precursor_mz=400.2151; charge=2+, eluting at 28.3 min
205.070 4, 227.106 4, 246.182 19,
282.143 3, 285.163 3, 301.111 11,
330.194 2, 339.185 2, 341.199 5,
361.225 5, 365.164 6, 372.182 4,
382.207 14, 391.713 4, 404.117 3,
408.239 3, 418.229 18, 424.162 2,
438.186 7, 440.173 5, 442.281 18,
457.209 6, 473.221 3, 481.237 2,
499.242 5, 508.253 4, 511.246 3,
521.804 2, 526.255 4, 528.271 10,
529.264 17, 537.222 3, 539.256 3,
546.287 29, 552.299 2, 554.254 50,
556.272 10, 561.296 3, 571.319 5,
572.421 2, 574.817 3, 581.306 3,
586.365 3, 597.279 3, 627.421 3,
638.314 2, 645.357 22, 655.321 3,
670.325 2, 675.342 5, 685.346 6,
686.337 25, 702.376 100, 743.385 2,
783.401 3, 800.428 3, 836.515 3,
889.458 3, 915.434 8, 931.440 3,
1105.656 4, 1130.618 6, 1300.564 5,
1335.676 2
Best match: PGVQGDVK
Est. probability: 0.99
Modifications: none
Chemical formula: C34H58N10O12
Calculated mass: 798.4236 Da
Mass error: -9.9 ppm
Cleavages seen: 5 of 7
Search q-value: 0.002
Observed mass: 798.416 Da
Order not shown by the fragments: G5-D6, V7-K8
Peak annotations: 246.182 is y2; 418.229 is y4; 546.287 is y5; 645.357 is y6; 702.376 is y7; 382.207 is b4; 554.254 is b6; 528.271 is y5-H2O; 529.264 is y5-NH3; 685.346 is y7-NH3; 301.111 is int(QGD)

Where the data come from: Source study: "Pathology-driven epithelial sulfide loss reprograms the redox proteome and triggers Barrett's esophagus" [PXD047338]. Source organism: Homo sapiens. The enzyme used for digestion was trypsin. Acquisition was done on timsTOF Pro 2.